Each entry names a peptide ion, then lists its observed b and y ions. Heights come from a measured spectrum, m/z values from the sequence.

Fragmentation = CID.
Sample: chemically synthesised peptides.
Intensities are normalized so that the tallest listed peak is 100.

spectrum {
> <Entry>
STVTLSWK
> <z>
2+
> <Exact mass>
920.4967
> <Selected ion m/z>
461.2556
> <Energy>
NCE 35
#,mz,norm. int.,ion
1,147.113,4,y1
2,189.087,30,b2
3,288.155,7,b3
4,333.192,9,y2
5,367.216,17,y6++
6,389.203,12,b4
7,417.740,5,y7++
8,420.224,25,y3
9,502.287,5,b5
10,533.308,21,y4
11,589.319,5,b6
12,634.356,69,y5
13,733.424,100,y6
14,775.398,4,b7
15,834.472,1,y7
}

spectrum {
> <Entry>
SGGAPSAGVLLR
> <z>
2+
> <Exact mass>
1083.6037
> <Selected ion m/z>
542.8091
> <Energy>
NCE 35
#,mz,norm. int.,ion
1,202.082,14,b3
2,273.119,29,b4
3,288.203,3,y2
4,370.172,1,b5
5,401.287,7,y3
6,406.753,42,y8++
7,442.272,3,y9++
8,457.204,2,b6
9,470.782,3,y10++
10,500.355,2,y4
11,528.241,4,b7
12,557.377,10,y5
13,628.414,3,y6
14,684.331,4,b9
15,715.446,3,y7
16,797.415,2,b10
17,812.499,100,y8
18,910.499,3,b11
}

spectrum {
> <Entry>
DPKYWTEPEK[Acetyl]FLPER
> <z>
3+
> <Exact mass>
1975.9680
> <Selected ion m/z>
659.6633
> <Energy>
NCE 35
#,mz,norm. int.,ion
1,341.182,3,b3
2,401.214,49,y3
3,416.240,4,y6++
4,460.711,5,b7++
5,504.245,2,b4
6,514.298,18,y4
7,529.287,100,y8++
8,573.759,3,b9++
9,593.809,7,y9++
10,644.333,8,y10++
11,690.325,5,b5
12,732.346,24,b11++
13,737.372,3,y11++
14,788.888,44,b12++
15,791.372,6,b6
16,818.904,6,y12++
17,831.472,5,y6
18,901.935,4,b14++
19,920.415,41,b7
20,1057.568,12,y8
21,1146.510,2,b9
}

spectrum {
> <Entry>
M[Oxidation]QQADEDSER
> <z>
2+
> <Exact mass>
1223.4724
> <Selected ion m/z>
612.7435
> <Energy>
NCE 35
#,mz,norm. int.,ion
1,175.119,2,y1
2,276.101,33,b2
3,304.162,7,y2
4,375.649,1,y6++
5,391.194,20,y3
6,404.160,31,b3
7,411.167,2,y7++
8,475.197,22,b4
9,506.221,27,y4
10,539.226,3,y9++
11,590.224,23,b5
12,635.263,29,y5
13,719.266,8,b6
14,750.290,60,y6
15,821.327,100,y7
16,834.293,12,b7
17,921.325,2,b8
18,949.386,81,y8
19,1050.368,3,b9
20,1077.444,3,y9
}

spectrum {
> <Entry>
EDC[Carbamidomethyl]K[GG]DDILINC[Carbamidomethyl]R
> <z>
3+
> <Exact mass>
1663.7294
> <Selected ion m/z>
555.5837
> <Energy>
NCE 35
#,mz,norm. int.,ion
1,175.119,3,y1
2,225.100,3,y3++
3,245.077,2,b2
4,281.642,15,y4++
5,335.150,8,y2
6,338.184,51,y5++
7,381.640,17,b5++
8,394.726,8,y6++
9,405.107,1,b3
10,439.153,10,b6++
11,449.193,100,y3
12,452.239,3,y7++
13,495.695,25,b7++
14,509.753,4,y8++
15,562.277,96,y4
16,608.779,18,b9++
17,630.822,6,y9++
18,647.245,5,b4
19,665.801,5,b10++
20,675.361,57,y5
21,710.837,16,y10++
22,745.816,5,b11++
23,762.272,6,b5
24,768.351,4,y11++
25,788.445,2,y6
26,877.299,7,b6
27,990.383,12,b7
28,1103.467,6,b8
}